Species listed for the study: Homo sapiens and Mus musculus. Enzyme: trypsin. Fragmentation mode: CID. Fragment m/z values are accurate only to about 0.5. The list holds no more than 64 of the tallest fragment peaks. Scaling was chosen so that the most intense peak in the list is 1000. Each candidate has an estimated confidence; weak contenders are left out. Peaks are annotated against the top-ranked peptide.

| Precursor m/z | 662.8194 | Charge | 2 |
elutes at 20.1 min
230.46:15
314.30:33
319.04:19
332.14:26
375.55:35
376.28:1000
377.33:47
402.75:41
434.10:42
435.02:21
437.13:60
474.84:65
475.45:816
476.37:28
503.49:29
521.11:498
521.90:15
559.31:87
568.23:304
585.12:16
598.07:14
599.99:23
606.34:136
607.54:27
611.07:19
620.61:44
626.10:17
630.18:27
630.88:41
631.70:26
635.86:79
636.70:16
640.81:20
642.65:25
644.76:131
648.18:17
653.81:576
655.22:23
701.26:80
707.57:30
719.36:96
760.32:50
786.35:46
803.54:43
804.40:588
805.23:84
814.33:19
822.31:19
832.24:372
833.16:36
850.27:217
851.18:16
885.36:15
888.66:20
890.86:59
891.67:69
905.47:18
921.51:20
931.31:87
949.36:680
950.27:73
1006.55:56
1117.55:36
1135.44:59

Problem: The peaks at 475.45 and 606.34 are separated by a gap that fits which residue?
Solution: A difference of 130.89 is observed; it matches methionine (M), residue mass 131.04.

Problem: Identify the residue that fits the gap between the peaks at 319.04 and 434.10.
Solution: The two peaks differ by 115.06; this matches aspartate (D), residue mass 115.03.

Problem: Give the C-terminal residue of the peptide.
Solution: K, lysine.

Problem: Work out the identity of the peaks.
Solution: y1 = 376.28; y2 = 475.45; y3 = 606.34; y4 = 707.57; y5 = 804.40; y5++ = 402.75; y7 = 1006.55; y8++ = 568.23; b2 = 319.04; b3 = 434.10; b4 = 521.11; b6 = 719.36; b7 = 850.27; b8 = 949.36; y8-H2O = 1117.55; y8-H2O++ = 559.31; b6-H2O = 701.26; b7-H2O = 832.24; b8-H2O = 931.31; precursor-H2O++ = 653.81; y1 M+1 = 377.33; y2 M+1 = 476.37; y3 M+1 = 607.54; y5 M+1 = 805.23; b7-H2O M+1 = 833.16; b7 M+1 = 851.18; b8 M+1 = 950.27

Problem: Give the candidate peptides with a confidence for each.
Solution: [+42.0106]-M[+15.9949]EDSPTMVK[+229.1629] (confidence 0.99)

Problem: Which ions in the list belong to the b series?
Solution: b2, b3, b4, b6, b7 and b8.

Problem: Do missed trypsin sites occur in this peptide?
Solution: No missed cleavages.

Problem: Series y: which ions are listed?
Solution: y1, y2, y3, y4, y5, y7 and y8.

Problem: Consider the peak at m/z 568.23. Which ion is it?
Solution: For m/z 568.23, the assignment is y8++: the last 8 residues (EDSPTMVK), charge 2+.